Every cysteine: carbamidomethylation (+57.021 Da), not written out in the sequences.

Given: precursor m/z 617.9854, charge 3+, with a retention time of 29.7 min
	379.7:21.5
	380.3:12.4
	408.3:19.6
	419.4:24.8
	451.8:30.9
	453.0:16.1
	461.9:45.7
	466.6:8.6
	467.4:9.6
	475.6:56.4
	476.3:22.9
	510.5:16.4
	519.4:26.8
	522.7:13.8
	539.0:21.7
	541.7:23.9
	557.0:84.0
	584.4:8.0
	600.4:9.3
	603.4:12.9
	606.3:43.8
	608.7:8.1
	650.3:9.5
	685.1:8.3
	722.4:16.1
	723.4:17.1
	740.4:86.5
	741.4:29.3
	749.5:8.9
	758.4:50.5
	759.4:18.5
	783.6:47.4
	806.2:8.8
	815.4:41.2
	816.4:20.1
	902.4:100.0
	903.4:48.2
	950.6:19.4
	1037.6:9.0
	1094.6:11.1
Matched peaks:
758.4 y6
379.7 y6²⁺
815.4 y7
408.3 y7²⁺
902.4 y8
451.8 y8²⁺
557.0 y10²⁺
685.1 y12²⁺
749.5 y13²⁺
806.2 y14²⁺
740.4 b6
950.6 b8
475.6 b8²⁺
1037.6 b9
519.4 b9²⁺
1094.6 b10
722.4 b6-H2O
723.4 b6-NH3
510.5 b9-H2O²⁺
539.0 b10-H2O²⁺
584.4 a5
741.4 b6 isotope
759.4 y6 isotope
816.4 y7 isotope
903.4 y8 isotope
Likeliest peptide: QILEQQPISGPGEWNR (prob. 99%)
Molecular formula: C81H126N24O26 | Matched intensity: 72% | Cleavages seen: 7 of 15 | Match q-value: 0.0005 | Stretches of unproven order: Q1-I2, P7-I8, P11-R16

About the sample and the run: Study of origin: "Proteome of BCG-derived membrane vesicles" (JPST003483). This one is from Mycobacterium tuberculosis variant bovis BCG. Recorded for this sample: strain: BCG; material: membrane vesicles; extract: SDS-PAGE in-gel tryptic digest. Proteins were subjected to digestion with trypsin. For these measurements the instrument was LTQ Orbitrap Velos Pro. Fragment tolerance: 0.5 m/z.